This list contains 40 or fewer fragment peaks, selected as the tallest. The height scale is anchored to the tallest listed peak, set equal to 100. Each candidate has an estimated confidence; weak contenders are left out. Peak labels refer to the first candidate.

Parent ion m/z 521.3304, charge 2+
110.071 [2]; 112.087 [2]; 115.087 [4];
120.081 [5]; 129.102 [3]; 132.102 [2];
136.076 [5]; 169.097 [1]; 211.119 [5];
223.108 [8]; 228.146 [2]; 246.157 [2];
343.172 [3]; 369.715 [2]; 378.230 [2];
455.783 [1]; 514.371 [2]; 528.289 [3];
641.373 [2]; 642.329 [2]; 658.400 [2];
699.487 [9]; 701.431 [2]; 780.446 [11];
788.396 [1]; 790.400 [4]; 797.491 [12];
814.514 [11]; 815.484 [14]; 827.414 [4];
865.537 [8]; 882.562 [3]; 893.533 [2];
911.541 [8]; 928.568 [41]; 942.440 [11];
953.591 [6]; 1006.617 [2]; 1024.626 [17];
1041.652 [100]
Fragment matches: 112.087 = imm R-NH3, 132.102 = y1, 211.119 = b2-NH3, 228.146 = b2, 343.172 = b3, 455.783 = b8++, 514.371 = y4, 528.289 = b5, 641.373 = b6, 699.487 = y6, 780.446 = b7-NH3, 797.491 = y7-NH3, 814.514 = y7, 893.533 = b8-NH3, 953.591 = y8-NH3, 1041.652 = prec
Putative peptide: ARDGKLRLL
Confidence: 99%
Close rivals: n/a
Modified residues: none | Protein match: Protein fem-1 homolog C (FEM1C, Q96JP0) | Residues: 11-19 | Precursor neutral mass: 1040.646 Da

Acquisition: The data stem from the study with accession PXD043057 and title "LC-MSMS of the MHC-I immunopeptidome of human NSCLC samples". The sample was obtained from Homo sapiens. The experiment did not involve protease digestion of the sample. Measurements were performed with orbitrap as the instrument.